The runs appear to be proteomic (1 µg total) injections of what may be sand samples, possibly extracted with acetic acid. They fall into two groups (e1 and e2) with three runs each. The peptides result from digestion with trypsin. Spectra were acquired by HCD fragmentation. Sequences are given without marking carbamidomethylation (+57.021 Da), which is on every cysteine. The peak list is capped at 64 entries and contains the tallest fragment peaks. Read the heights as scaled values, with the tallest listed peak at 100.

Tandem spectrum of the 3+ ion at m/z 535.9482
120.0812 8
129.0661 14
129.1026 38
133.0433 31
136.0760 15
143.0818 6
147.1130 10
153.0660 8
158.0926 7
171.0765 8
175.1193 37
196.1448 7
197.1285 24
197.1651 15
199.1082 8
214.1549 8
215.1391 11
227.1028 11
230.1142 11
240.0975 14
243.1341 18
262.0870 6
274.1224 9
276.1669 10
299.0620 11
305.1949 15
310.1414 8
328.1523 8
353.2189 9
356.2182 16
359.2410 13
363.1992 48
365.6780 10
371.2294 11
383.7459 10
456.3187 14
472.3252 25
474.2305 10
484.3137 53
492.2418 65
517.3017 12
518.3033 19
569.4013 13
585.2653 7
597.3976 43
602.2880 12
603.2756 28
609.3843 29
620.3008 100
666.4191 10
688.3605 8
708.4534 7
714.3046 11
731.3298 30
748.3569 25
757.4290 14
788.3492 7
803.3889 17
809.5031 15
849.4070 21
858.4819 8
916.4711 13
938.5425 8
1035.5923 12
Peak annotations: 175.1193 y1 +R, 276.1669 y2 +T, 363.1992 y3 +S, 492.2418 y4 +E, 620.3008 y5 +Q, 748.3569 y6 +Q, 849.4070 y7 +T, 371.2294 b3 +KLE, 484.3137 b4 +I, 597.3976 b5 +L, 757.4290 b6 +C, 858.4819 b7 +T, 158.0926 y1-NH3, 474.2305 y4-H2O, 602.2880 y5-H2O, 603.2756 y5-NH3, 731.3298 y6-NH3, 365.6780 y6-H2O++, 353.2189 b3-H2O, 456.3187 a4, 569.4013 a5, 215.1391 internal LE-CO, 230.1142 internal TQ, 243.1341 internal LE, 262.0870 internal CT, 274.1224 internal LC, 356.2182 internal LEI, 133.0433 immonium C(cam)
Possible identities:
1) KLEILCTQQESTR (almost certain)
Calculated monoisotopic mass: 1604.8192 Da
Backbone bonds with an ion: 10 of 12
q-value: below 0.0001
Probable second peptide in the scan: QIQEHEQNTPETVHLIAR/4 at m/z 536.53, with 359.2410 y3, 472.3252 y4, 609.3843 y5, 708.4534 y6, 809.5031 y7, 938.5425 y8, 1035.5923 y9